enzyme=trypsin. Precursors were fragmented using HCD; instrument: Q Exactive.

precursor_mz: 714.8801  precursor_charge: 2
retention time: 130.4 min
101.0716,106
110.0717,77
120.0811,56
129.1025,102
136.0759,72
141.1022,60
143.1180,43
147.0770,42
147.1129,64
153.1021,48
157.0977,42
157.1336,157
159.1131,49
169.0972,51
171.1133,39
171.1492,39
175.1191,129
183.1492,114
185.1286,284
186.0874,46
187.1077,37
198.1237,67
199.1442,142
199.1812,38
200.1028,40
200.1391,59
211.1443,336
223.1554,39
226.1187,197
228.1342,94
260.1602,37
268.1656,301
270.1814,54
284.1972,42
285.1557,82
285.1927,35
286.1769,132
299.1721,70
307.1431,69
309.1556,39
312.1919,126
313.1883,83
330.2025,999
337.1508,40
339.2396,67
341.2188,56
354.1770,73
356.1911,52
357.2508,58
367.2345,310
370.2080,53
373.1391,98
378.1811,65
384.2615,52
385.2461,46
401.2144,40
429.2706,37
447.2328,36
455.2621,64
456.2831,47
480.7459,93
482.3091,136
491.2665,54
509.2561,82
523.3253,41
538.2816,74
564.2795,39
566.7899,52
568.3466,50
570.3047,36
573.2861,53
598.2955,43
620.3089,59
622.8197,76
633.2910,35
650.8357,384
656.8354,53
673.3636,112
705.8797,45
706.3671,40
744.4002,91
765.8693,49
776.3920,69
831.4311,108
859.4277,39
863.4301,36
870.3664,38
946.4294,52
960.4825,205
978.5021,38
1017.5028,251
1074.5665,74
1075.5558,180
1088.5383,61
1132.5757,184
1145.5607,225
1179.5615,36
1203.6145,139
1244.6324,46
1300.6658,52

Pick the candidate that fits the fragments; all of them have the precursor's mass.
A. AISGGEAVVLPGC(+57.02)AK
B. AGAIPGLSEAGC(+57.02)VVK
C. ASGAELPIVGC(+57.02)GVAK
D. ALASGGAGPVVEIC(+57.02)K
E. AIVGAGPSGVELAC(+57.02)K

E (AIVGAGPSGVELAC(+57.02)K).

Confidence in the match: 0.99
Matched peaks: [(147.1129, "y1+"), (307.1431, "y2+"), (378.1811, "y3+"), (491.2665, "y4+"), (620.3089, "y5+"), (776.3920, "y7+"), (863.4301, "y8+"), (960.4825, "y9+"), (480.7459, "y9++"), (1017.5028, "y10+"), (509.2561, "y10++"), (1088.5383, "y11+"), (1145.5607, "y12+"), (573.2861, "y12++"), (1244.6324, "y13+"), (622.8197, "y13++"), (185.1286, "b2+"), (284.1972, "b3+"), (341.2188, "b4+"), (129.1025, "y1-H2O+"), (564.2795, "y12-H2O++"), (157.1336, "a2+"), (705.8797, "prec-H2O++"), (706.3671, "prec-NH3++"), (186.0874, "int. GAG"), (226.1187, "int. AGP"), (228.1342, "int. VGA"), (270.1814, "int. IVG"), (285.1557, "int. VGAG")]